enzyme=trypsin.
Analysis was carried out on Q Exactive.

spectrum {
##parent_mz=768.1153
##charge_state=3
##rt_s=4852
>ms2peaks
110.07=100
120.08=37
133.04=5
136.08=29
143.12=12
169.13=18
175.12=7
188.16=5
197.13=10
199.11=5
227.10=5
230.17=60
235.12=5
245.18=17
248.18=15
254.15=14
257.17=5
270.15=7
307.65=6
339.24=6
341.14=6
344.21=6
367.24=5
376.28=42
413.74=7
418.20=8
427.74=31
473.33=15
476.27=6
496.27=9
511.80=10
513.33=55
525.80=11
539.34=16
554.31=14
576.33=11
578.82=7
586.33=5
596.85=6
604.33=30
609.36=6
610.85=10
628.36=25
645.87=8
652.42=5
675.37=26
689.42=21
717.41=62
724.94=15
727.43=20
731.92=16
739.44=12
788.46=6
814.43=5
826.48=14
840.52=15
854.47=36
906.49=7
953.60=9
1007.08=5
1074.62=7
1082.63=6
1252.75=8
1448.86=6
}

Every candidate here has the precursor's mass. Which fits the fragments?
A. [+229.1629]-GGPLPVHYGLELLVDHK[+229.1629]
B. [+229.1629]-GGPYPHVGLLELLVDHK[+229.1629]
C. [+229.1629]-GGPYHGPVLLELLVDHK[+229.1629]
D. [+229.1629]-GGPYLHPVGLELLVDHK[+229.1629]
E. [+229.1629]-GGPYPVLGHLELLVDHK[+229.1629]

The peptide is [+229.1629]-GGPYLHPVGLELLVDHK[+229.1629] (D).

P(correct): 0.99
Fragment assignments: 376.28 = y1; 513.33 = y2; 257.17 = y2^2+; 628.36 = y3; 727.43 = y4; 840.52 = y5; 953.60 = y6; 1082.63 = y7; 1252.75 = y9; 1448.86 = y11; 724.94 = y11^2+; 344.21 = b2; 604.33 = b4; 717.41 = b5; 854.47 = b6; 427.74 = b6^2+; 476.27 = b7^2+; 525.80 = b8^2+; 554.31 = b9^2+; 610.85 = b10^2+; 675.37 = b11^2+; 731.92 = b12^2+; 788.46 = b13^2+; 576.33 = a4; 689.42 = a5; 826.48 = a6; 169.13 = internal PV-CO; 197.13 = internal PV; 254.15 = internal PVG; 367.24 = internal PVGL; 496.27 = internal PVGLE; 609.36 = internal PVGLEL; 110.07 = imm(H); 136.08 = imm(Y); 230.17 = cleaved tag